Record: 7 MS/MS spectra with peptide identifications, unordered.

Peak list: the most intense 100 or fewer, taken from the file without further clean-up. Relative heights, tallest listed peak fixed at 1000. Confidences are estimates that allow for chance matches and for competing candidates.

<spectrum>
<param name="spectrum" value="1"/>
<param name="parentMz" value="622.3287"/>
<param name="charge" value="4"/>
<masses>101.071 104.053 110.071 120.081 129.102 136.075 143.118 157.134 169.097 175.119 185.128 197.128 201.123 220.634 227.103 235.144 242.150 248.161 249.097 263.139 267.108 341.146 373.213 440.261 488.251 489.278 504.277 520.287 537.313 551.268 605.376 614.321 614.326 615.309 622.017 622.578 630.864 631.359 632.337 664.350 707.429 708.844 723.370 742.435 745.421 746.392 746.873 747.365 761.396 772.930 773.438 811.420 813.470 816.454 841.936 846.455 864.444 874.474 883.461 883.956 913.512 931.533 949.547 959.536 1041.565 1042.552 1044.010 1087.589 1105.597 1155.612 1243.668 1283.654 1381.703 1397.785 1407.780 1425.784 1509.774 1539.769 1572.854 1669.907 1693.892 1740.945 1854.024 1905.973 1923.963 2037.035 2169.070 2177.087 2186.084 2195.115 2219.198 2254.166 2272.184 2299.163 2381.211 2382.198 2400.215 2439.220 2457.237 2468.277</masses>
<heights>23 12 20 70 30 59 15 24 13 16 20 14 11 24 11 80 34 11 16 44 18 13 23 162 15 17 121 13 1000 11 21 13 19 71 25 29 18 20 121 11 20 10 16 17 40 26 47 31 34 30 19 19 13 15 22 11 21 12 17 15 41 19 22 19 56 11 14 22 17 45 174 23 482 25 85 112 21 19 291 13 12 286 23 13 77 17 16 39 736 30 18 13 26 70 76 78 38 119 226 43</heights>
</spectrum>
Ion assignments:
* 101.071 = immonium Q
* 104.053 = immonium M
* 110.071 = immonium H
* 120.081 = immonium F
* 175.119 = y1
* 249.097 = b2-H2O
* 267.108 = b2
* 489.278 = b9++
* 605.376 = y5
* 723.370 = b13++
* 742.435 = y6
* 746.392 = y13-H2O++
* 746.873 = y13-NH3++
* 813.470 = y7
* 846.455 = b8-H2O
* 864.444 = b8
* 959.536 = b9-H2O
* 1041.565 = y9
* 1087.589 = b10-H2O
* 1105.597 = b10
* 1155.612 = y10
* 1381.703 = y12
* 1509.774 = y13
* 1693.892 = y15
Best hit: EHVDKAIALQPENPMAHFLLGR
Assignment confidence: very strong, 99%
Alternatives: none found
Modifications: none

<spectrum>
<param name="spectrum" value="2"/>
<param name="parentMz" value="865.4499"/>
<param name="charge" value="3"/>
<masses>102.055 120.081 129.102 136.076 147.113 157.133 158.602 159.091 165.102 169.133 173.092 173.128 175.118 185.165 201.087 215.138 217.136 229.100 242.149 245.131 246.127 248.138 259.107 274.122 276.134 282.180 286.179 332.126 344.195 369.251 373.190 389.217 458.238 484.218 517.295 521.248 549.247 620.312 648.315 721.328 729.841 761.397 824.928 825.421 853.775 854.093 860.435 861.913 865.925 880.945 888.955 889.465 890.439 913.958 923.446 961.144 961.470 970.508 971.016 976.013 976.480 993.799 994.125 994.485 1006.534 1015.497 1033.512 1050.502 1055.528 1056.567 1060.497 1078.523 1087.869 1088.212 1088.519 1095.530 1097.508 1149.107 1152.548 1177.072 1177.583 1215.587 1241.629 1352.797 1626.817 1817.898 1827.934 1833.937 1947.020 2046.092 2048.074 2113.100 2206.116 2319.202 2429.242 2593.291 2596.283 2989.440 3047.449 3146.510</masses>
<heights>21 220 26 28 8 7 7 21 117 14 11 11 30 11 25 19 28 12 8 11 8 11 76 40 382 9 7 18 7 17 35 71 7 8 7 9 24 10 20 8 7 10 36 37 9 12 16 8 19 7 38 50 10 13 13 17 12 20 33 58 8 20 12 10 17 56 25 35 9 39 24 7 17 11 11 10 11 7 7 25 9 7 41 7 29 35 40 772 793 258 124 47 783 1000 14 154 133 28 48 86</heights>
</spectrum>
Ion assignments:
* 120.081 = immonium F
* 136.076 = immonium Y
* 175.118 = y1
* 215.138 = int IT
* 242.149 = int QL
* 246.127 = int LC(cam)-CO
* 248.138 = a2
* 259.107 = b2-NH3
* 274.122 = int LC(cam)
* 276.134 = b2
* 373.190 = int LC(cam)V
* 389.217 = b3
* 549.247 = b4
* 648.315 = b5
* 761.397 = b6
* 824.928 = y14++
* 888.955 = y15++
* 1833.937 = y16
* 1947.020 = y17
* 2046.092 = y18
* 2206.116 = y19
* 2319.202 = y20
* 2429.242 = y21-H2O
Best hit: FQLC(cam)VLGQNAQTMAYNITPLRR
Assignment confidence: strong, 90%
Alternatives: none found
Modifications: carbamidomethylation on C4

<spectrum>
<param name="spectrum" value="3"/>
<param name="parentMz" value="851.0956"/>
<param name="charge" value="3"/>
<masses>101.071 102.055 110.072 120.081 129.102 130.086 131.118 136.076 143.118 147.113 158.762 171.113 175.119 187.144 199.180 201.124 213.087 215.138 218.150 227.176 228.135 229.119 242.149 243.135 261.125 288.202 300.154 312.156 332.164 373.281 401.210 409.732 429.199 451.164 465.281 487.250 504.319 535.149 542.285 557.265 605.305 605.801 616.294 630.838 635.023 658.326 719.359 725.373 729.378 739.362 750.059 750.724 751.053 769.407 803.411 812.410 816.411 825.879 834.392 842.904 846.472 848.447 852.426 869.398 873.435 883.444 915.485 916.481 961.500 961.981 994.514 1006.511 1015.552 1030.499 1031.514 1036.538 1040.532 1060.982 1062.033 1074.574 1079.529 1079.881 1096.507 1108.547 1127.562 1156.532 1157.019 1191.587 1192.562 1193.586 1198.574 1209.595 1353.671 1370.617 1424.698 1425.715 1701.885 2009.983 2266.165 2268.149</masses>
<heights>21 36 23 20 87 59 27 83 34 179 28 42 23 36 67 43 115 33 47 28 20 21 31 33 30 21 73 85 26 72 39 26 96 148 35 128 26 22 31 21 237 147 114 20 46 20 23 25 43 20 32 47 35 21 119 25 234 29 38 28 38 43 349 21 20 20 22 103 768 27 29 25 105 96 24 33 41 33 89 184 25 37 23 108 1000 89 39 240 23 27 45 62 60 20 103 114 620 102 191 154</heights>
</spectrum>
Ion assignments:
* 102.055 = immonium E
* 129.102 = y1-H2O
* 130.086 = y1-NH3
* 147.113 = y1
* 201.124 = y2-NH3
* 218.150 = y2
* 300.154 = b3
* 312.156 = int PDV
* 429.199 = b4
* 487.250 = y5
* 542.285 = b5
* 616.294 = y6
* 729.378 = y7
* 816.411 = y8
* 915.485 = y9
* 961.981 = y19++
* 1030.499 = y10
* 1062.033 = y21++
* 1108.547 = b11-NH3
* 1127.562 = y11
* 1198.574 = y12
* 1353.671 = b13
* 1424.698 = b14
* 2009.983 = y20
Best hit: ADIEISGPKVDIDAPDVSIEGPDAK
Assignment confidence: very strong, 99%
Alternatives: none found
Modifications: none

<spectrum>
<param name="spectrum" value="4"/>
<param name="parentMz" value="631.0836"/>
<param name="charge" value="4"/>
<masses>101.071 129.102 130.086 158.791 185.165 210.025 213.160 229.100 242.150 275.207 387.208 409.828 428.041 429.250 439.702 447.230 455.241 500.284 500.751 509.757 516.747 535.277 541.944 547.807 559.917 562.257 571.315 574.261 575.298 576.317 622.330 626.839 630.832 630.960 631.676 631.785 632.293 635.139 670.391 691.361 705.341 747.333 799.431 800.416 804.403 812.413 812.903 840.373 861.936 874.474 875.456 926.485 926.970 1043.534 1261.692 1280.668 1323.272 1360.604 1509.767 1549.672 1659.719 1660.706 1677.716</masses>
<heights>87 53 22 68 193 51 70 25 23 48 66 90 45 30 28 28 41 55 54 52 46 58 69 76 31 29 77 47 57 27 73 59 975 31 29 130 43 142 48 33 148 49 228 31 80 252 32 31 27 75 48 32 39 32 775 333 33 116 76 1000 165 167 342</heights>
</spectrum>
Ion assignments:
* 101.071 = immonium Q
* 129.102 = y1-H2O
* 130.086 = y1-NH3
* 242.150 = int VAA
* 429.250 = y5
* 500.284 = y6
* 541.944 = b15+++
* 547.807 = b10++
* 571.315 = y7
* 576.317 = b11++
* 670.391 = y8
* 691.361 = b13++
* 799.431 = y9
* 812.413 = b15++
* 861.936 = b16++
* 1280.668 = b12
* 1509.767 = b14
Best hit: RRVENSIPAAGETQNVEVAAGPAGK
Assignment confidence: strong, 90%
Alternatives: none found
Modifications: none

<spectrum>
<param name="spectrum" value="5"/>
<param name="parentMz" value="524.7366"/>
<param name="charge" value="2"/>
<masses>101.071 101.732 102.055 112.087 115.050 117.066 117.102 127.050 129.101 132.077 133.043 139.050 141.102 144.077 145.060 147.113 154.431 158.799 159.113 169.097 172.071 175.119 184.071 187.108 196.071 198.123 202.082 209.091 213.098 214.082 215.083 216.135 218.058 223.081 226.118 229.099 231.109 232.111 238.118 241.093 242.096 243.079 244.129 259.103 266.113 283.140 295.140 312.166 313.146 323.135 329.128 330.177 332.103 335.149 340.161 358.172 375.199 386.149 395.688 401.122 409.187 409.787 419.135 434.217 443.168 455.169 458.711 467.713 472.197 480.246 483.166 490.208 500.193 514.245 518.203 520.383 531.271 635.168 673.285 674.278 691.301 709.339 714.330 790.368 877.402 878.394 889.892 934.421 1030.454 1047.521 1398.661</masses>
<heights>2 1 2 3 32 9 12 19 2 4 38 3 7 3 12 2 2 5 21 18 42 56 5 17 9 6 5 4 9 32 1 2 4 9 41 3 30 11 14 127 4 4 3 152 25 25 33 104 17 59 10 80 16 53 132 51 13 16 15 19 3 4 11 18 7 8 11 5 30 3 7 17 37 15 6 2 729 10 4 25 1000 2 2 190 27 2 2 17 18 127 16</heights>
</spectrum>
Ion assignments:
* 112.087 = immonium R-NH3
* 115.050 = b2
* 117.066 = int GS-CO
* 127.050 = int GS-H2O
* 133.043 = immonium C(cam)
* 144.077 = a3
* 145.060 = int GS
* 159.113 = int SV-CO
* 169.097 = int SV-H2O
* 172.071 = b3
* 175.119 = y1
* 184.071 = int GGS-H2O
* 187.108 = int SV
* 202.082 = int GGS
* 226.118 = int GSV-H2O
* 231.109 = a4
* 232.111 = a4 M+1
* 241.093 = b4-H2O
* 242.096 = b4-H2O M+1
* 244.129 = int GSV
* 259.103 = b4
* 330.177 = a5
* 335.149 = y2
* 340.161 = b5-H2O
* 358.172 = b5
* 395.688 = y6++
* 434.217 = y3
* 458.711 = y8-H2O++
* 467.713 = y8++
* 490.208 = a6
* 500.193 = b6-H2O
* 514.245 = y4-NH3
* 518.203 = b6
* 531.271 = y4
* 674.278 = y5-NH3
* 691.301 = y5
* 714.330 = b8
* 790.368 = y6
* 877.402 = y7
* 934.421 = y8
Best hit: GGGSVC(cam)PVC(cam)R
Assignment confidence: very strong, 99%
Alternatives: none found
Modifications: carbamidomethylation on C6 and carbamidomethylation on C9

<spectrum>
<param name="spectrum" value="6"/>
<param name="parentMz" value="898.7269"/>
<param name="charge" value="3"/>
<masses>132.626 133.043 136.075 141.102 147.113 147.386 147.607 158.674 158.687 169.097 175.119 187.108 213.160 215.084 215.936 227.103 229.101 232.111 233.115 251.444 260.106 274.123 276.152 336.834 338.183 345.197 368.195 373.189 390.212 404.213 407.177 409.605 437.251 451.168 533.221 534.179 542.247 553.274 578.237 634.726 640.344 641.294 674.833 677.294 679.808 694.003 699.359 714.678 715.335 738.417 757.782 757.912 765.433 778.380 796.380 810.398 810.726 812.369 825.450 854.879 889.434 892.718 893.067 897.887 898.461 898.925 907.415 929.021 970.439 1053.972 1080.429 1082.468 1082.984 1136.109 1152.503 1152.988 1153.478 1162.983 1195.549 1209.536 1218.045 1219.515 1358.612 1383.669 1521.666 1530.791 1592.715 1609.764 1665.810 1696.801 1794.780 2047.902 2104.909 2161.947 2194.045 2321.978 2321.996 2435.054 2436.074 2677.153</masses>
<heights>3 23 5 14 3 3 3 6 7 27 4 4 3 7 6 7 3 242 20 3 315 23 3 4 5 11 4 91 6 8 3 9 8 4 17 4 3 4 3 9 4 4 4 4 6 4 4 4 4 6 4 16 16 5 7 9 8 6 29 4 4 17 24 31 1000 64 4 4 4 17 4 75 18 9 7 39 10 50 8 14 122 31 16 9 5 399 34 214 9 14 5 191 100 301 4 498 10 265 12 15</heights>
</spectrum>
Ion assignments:
* 133.043 = a1
* 136.075 = immonium Y
* 147.113 = y1
* 169.097 = int VS-H2O
* 187.108 = int VS
* 213.160 = int VI
* 232.111 = a2
* 233.115 = a2 M+1
* 260.106 = b2
* 274.123 = int IC(cam)
* 276.152 = y2
* 345.197 = a3
* 373.189 = b3
* 404.213 = y3
* 533.221 = b4
* 679.808 = y10++
* 778.380 = y6
* 892.718 = p-H2O+++
* 893.067 = p-NH3+++
* 907.415 = y7
* 1080.429 = b19-H2O++
* 1152.503 = y20-H2O++
* 1152.988 = y20-NH3++
* 1195.549 = y9
* 1209.536 = y21-NH3++
* 1218.045 = y21++
* 1358.612 = y10
* 1521.666 = y11
* 1592.715 = y12
* 1794.780 = y14
* 2047.902 = y17
* 2104.909 = y18
* 2161.947 = y19
* 2321.978 = y20
* 2435.054 = y21
* 2436.074 = y21 M+1
Best hit: C(cam)VIC(cam)GGPGVSDAYYC(cam)KEC(cam)TIQEK
Assignment confidence: strong, 90%
Alternatives: none found
Modifications: carbamidomethylation on C1, carbamidomethylation on C4, carbamidomethylation on C15 and carbamidomethylation on C18

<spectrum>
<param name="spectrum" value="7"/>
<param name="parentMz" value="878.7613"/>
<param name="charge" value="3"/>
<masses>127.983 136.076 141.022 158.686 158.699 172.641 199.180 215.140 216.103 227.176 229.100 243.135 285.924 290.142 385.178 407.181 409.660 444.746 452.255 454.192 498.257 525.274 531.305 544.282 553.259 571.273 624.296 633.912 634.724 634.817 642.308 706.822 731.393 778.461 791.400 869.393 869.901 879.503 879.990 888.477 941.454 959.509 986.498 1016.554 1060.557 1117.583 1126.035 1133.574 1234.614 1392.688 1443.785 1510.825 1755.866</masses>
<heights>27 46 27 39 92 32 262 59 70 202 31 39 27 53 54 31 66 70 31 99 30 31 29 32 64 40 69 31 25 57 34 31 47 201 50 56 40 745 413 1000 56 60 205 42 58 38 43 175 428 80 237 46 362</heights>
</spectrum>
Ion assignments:
* 215.140 = a2
* 243.135 = b2
* 290.142 = y2
* 444.746 = y8++
* 454.192 = b4-H2O
* 553.259 = b5-H2O
* 571.273 = b5
* 624.296 = b6-H2O
* 642.308 = b6
* 888.477 = y8
* 941.454 = b9
* 959.509 = y9
* 1060.557 = y10
* 1117.583 = y11
* 1392.688 = y14
Best hit: EINDVAGEIDSVTSSGTAPSTTLVDR
Assignment confidence: strong, 90%
Alternatives: none found
Modifications: none

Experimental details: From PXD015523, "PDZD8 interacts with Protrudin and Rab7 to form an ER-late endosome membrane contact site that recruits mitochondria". Taxonomy: Homo sapiens. Proteolysis was carried out with trypsin. Instrument = Q Exactive Plus. Fragment m/z values are singly charged equivalents where a charge could be assigned, and as recorded otherwise.